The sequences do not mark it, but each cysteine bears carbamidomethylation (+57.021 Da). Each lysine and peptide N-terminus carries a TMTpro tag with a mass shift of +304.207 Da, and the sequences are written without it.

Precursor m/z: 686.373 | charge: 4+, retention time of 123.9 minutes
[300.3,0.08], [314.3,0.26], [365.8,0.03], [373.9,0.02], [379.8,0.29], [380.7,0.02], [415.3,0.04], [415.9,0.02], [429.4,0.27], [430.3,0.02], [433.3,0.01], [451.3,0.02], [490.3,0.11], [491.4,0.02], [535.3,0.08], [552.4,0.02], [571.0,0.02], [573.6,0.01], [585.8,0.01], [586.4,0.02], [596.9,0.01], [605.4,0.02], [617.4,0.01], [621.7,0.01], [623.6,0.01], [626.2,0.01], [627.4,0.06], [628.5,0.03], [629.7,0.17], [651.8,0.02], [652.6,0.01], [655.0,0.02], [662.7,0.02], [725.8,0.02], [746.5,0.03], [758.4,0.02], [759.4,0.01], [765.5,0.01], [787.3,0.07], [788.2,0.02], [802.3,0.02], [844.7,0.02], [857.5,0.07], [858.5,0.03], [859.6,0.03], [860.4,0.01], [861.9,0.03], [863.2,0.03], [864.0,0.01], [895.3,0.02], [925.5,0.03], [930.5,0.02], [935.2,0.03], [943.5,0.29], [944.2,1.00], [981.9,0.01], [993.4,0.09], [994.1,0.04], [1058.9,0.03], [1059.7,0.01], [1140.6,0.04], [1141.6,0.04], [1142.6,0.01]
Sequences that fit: {"GAGHMVPTDKPLAAFTMFSR": "99%"}
Molecular formula: C111[13C]14H198N28[15N]4O32S2
Monoisotopic mass: 2741.4642 Da
Intensity explained: 47%
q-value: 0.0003
Organism: Homo sapiens
Precursor neutral mass: 2741.463 Da
Residues whose order the peaks leave open: G1-G3, T8-K10, P11-R20
Identified fragments:
[300.3,0.08] <unknown>, [314.3,0.26] <b4²⁺>, [365.8,0.03] <unknown>, [373.9,0.02] <unknown>, [379.8,0.29] <b5²⁺>, [380.7,0.02] <unknown>, [415.3,0.04] <b2-H2O>, [415.9,0.02] <unknown>, [429.4,0.27] <b6²⁺>, [430.3,0.02] <unknown>, [433.3,0.01] <unknown>, [451.3,0.02] <unknown>, [490.3,0.11] <b3>, [491.4,0.02] <b3 M+1>, [535.3,0.08] <unknown>, [552.4,0.02] <unknown>, [571.0,0.02] <unknown>, [573.6,0.01] <unknown>, [585.8,0.01] <unknown>, [586.4,0.02] <unknown>, [596.9,0.01] <unknown>, [605.4,0.02] <unknown>, [617.4,0.01] <unknown>, [621.7,0.01] <unknown>, [623.6,0.01] <unknown>, [626.2,0.01] <unknown>, [627.4,0.06] <b4>, [628.5,0.03] <b4 M+1>, [629.7,0.17] <y14³⁺>, [651.8,0.02] <unknown>, [652.6,0.01] <unknown>, [655.0,0.02] <unknown>, [662.7,0.02] <unknown>, [725.8,0.02] <unknown>, [746.5,0.03] <unknown>, [758.4,0.02] <unknown>, [759.4,0.01] <unknown>, [765.5,0.01] <unknown>, [787.3,0.07] <unknown>, [788.2,0.02] <unknown>, [802.3,0.02] <unknown>, [844.7,0.02] <unknown>, [857.5,0.07] <b6>, [858.5,0.03] <b6 M+1>, [859.6,0.03] <unknown>, [860.4,0.01] <unknown>, [861.9,0.03] <unknown>, [863.2,0.03] <unknown>, [864.0,0.01] <unknown>, [895.3,0.02] <y13²⁺>, [925.5,0.03] <unknown>, [930.5,0.02] <unknown>, [935.2,0.03] <unknown>, [943.5,0.29] <y14²⁺>, [944.2,1.00] <unknown>, [981.9,0.01] <unknown>, [993.4,0.09] <y15²⁺>, [994.1,0.04] <unknown>, [1058.9,0.03] <y16²⁺>, [1059.7,0.01] <unknown>, [1140.6,0.04] <y10>, [1141.6,0.04] <unknown>, [1142.6,0.01] <unknown>

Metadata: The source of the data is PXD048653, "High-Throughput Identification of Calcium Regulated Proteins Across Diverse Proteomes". The sample is from Homo sapiens. Recorded for this sample: strain: HEK293T; material: cell lysate, soluble fraction after heating; treatment: thermal gradient 42-62 °C (PISA); fraction: 3. The protease used was trypsin. These are CID spectra acquired on Orbitrap Eclipse. Fragment tolerance: 0.5 m/z.